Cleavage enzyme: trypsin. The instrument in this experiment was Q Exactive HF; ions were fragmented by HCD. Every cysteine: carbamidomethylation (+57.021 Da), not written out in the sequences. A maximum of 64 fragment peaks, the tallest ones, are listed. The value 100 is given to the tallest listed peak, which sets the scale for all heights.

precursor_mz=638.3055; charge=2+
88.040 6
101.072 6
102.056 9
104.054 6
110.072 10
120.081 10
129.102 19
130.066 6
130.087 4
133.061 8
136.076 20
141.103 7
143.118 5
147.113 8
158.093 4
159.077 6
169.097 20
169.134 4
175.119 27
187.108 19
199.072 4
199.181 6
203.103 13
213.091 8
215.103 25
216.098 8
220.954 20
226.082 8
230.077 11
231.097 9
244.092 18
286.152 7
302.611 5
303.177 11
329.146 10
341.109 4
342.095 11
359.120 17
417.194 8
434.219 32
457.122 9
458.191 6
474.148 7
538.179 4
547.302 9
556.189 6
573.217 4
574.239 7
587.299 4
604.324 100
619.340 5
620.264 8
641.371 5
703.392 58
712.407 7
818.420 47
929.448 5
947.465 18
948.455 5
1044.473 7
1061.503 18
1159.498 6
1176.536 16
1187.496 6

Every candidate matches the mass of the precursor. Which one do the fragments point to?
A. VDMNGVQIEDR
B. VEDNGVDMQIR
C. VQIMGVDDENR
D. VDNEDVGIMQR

Answer: D
Matching the b and y ions to the spectrum gives 4 for A, 5 for B, 2 for C and 14 for D.

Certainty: firm, 99%
Fragment annotation: 175.119: y_1, 303.177: y_2, 434.219: y_3, 547.302: y_4, 604.324: y_5, 703.392: y_6, 818.420: y_7, 947.465: y_8, 1061.503: y_9, 1176.536: y_10, 215.103: b_2, 329.146: b_3, 458.191: b_4, 573.217: b_5, 158.093: y_1-NH3, 286.152: y_2-NH3, 417.194: y_3-NH3, 587.299: y_5-NH3, 929.448: y_8-H2O, 1044.473: y_9-NH3, 1159.498: y_10-NH3, 556.189: b_5-NH3, 187.108: a_2, 216.098: internal NE-CO, 226.082: internal NE-H2O, 230.077: internal DN, 244.092: internal NE, 341.109: internal DNE-H2O, 359.120: internal DNE, 474.148: internal DNED, 88.040: immonium D, 101.072: immonium Q, 102.056: immonium E, 104.054: immonium M